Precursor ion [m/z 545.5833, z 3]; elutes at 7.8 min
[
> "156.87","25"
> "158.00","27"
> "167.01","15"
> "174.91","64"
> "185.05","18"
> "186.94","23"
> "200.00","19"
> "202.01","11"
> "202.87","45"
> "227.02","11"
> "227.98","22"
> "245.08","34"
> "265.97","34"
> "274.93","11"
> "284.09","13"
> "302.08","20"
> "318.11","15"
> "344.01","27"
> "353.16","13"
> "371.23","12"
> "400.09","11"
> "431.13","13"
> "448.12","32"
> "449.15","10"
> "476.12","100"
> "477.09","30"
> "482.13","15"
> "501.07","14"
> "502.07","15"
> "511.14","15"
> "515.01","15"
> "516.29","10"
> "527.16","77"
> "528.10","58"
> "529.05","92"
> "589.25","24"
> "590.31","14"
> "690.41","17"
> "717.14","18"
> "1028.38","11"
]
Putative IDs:
1. SDDNSHSSDTISNKK (fairly confident)
Monoisotopic mass: 1633.7180 Da; Backbone bonds with an ion: 6 of 14; Protein: Magnesium and cobalt efflux protein CorC (corC, P0AE80); Residues: 2-16; Protein's organism: Escherichia coli; Order not shown by the fragments: S1-D2, N4-D9, S12-N13
Explained peaks:
174.91,a2
185.05,b2-H2O
202.87,b2
274.93,y2
318.11,b3
371.23,y3-H2O
476.12,y4
477.09,y4 13C
501.07,b5-H2O
502.07,b5-NH3
589.25,y5
690.41,y6
717.14,y13²⁺

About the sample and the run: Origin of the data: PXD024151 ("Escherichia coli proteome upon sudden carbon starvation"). Taxon: Escherichia coli. Conditions of this sample: material: cells. The digestion used trypsin. Precursors were fragmented using CID; instrument: LTQ Orbitrap Elite. Fragment masses are of low resolution, good to about 0.5 m/z.